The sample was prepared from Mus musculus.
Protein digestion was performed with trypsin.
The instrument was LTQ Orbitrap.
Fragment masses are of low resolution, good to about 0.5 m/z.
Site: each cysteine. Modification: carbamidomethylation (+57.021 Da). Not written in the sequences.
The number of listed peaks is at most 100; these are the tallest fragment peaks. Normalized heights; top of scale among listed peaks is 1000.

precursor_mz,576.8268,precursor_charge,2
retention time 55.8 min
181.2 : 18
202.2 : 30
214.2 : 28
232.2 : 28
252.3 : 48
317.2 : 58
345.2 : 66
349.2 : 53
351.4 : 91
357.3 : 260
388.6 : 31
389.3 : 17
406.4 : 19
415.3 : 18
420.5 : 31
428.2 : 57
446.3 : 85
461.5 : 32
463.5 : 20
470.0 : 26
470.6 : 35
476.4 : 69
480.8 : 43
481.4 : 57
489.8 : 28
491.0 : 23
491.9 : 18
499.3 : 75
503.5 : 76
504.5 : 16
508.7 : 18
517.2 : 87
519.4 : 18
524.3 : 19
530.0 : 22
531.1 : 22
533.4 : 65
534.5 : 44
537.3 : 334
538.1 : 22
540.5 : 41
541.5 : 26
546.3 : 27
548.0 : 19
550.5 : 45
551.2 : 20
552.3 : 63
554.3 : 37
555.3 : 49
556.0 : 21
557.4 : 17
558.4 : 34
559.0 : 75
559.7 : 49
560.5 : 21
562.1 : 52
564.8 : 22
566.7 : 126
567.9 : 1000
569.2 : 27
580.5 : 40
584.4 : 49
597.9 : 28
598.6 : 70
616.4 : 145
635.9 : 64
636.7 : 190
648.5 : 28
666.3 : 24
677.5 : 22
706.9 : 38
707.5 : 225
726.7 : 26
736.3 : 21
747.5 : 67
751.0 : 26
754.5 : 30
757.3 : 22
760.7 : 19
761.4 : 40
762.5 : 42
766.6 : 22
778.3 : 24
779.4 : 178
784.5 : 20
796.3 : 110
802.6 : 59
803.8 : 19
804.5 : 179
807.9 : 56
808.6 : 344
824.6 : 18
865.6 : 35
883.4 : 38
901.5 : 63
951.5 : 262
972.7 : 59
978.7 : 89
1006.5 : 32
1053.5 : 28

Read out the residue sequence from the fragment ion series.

With a charge of 2+, the precursor at m/z 576.8268 amounts to 1151.639 Da as a neutral molecule.

The y series is read from the C-terminus and starts from water plus a proton (19.018):
y(n) 181.2: +162.2 = unidentified residues
y(n) 252.3: +71.1 = A
y(n) 351.4: +99.1 = V
y(n) 537.3: +185.9 = W
y(n) 636.7: +99.4 = V
y(n) 707.5: +70.8 = A
y(n) 808.6: +101.1 = T
y(n) 978.7: +170.1 = a gap that may be A + V, or G + L/I (this step gives no order)
Intact peptide (MH+) less the final y ion: 173.9 = tentatively S + S

b series, reading in from the N-terminus, initial value a proton (1.007):
b(n) 232.2: +231.2 = a gap that may be A + C(+57.02) (this step gives no order)
b(n) 345.2: +113.0 = L/I
b(n) 446.3: +101.1 = T
b(n) 517.2: +70.9 = A
b(n) 616.4: +99.2 = V
b(n) 901.5: +285.1 = a gap that may be E + R, or V + W (this step gives no order)
b(n) 972.7: +71.2 = A
Delta mass, final b ion to full peptide (MH+ minus water): 161.9 = unidentified residues

Given the precursor mass, the b ion at 232.2 and the y ion at 978.7 break bonds that are 57.2 apart: G

Reading, N- to C-terminus: [gap 173.9]GLTAVWVA[gap 162.2] (unresolved stretches are given as masses). Each L may be isoleucine.

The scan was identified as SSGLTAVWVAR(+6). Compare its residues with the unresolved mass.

The gap of 173.9 is SS, calculated 174.064.
The gap of 162.2 is R(+6), calculated 162.121.
The whole peptide comes to 1151.639 Da, against 1151.639 measured.

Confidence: secure, 99%
Fragment matches:
ion	m/z
y1	181.2
b3-H2O	214.2
b3	232.2
y2	252.3
a4	317.2
b4	345.2
y3	351.4
b5-H2O	428.2
b5	446.3
b6-H2O	499.3
b6	517.2
y4	537.3
prec-H2O²⁺	567.9
b7	616.4
y5	636.7
y6	707.5
y7	808.6
b9-H2O	883.4
b9	901.5
b10	972.7
y9	978.7